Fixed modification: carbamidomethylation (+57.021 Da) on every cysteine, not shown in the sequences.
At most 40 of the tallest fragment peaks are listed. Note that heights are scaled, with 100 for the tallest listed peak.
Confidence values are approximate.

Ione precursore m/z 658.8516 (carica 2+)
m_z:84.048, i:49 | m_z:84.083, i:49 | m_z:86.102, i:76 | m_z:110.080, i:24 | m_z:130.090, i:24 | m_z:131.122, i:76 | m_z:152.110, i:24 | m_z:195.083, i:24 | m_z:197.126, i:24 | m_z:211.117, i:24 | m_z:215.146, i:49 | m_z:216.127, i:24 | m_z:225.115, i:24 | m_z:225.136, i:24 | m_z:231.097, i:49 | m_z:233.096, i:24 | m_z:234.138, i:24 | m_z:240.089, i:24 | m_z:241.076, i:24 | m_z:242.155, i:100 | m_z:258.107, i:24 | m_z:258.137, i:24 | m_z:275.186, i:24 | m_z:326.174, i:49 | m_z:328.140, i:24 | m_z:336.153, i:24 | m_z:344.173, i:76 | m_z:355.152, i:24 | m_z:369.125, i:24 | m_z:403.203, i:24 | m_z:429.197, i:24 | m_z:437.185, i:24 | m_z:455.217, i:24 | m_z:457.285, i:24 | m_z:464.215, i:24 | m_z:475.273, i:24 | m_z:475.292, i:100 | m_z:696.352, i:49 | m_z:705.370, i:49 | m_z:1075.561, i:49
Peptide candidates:
1. LQQEITELQSK (0.90)
PTMs: none
Calculated mass: 1315.6983 Da
Precursor error: -7.4 ppm
Observed mass: 1315.689 Da
Ion assignments: {"84.083": "immonium K-NH3", "130.090": "y(1)-NH3", "216.127": "y(2)-H2O", "225.115": "b(2)-NH3", "234.138": "y(2)", "242.155": "b(2)", "457.285": "y(4)-H2O", "475.292": "y(4)", "696.352": "b(6)-NH3", "705.370": "y(6)", "1075.561": "y(9)"}

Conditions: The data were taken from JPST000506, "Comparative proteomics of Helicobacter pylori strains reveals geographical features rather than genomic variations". Sample conditions: organism: Helicobacter pylori. Proteolysis: trypsin.